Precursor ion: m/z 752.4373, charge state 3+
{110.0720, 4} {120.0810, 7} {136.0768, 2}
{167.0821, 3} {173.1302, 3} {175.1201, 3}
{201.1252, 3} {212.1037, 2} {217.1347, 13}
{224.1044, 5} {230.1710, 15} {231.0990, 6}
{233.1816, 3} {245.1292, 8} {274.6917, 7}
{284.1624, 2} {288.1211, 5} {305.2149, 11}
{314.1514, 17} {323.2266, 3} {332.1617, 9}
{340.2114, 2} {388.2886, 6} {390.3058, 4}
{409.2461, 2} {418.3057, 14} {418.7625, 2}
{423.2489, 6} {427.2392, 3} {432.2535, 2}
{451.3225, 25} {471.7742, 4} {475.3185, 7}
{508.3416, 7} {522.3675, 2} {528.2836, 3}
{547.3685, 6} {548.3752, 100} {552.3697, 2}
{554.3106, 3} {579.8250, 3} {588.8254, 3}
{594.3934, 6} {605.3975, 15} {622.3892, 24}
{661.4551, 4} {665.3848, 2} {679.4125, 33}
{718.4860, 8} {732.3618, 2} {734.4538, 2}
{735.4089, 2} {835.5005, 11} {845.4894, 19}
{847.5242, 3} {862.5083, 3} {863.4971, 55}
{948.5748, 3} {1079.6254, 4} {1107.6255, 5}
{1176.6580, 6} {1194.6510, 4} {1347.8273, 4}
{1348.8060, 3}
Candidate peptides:
1. [+304.2071]-IGFGPSPFSLTEGLPK[+304.2071]: 99%
Mods: a TMTpro tag on the N-terminus and a TMTpro tag on K16; Monoisotopic mass: 2254.2859 Da; Matched intensity: 76%; Cleavages seen: 13 of 15; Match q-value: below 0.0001; Protein match: Neurofilament heavy polypeptide (Nefh, P19246); Species: Mus musculus; Observed mass: 2254.290 Da; Order not fixed by the main ion series: P5-S6, P7-F8
Peaks accounted for: [(120.0810, "F immonium"), (173.1302, "int(SL-CO)"), (201.1252, "int(SL)"), (217.1347, "int(PF-CO)"), (231.0990, "int(TE)"), (245.1292, "int(PF)"), (274.6917, "y2²⁺"), (288.1211, "int(TEG)"), (305.2149, "cleaved tag"), (314.1514, "int(SPF-H2O)"), (332.1617, "int(SPF)"), (390.3058, "a1"), (418.3057, "b1"), (451.3225, "y1"), (475.3185, "b2"), (548.3752, "y2"), (594.3934, "a3"), (622.3892, "b3"), (661.4551, "y3"), (679.4125, "b4"), (718.4860, "y4"), (835.5005, "a6"), (845.4894, "b6-H2O"), (847.5242, "y5"), (863.4971, "b6"), (948.5748, "y6"), (1079.6254, "a8"), (1107.6255, "b8"), (1176.6580, "b9-H2O"), (1194.6510, "b9")]

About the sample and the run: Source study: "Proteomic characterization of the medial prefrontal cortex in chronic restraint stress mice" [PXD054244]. Sample origin: Mus musculus. The sample: material: medial prefrontal cortex. The proteins were cleaved with trypsin. The mass spectrometer used for acquisition was Orbitrap Fusion Lumos.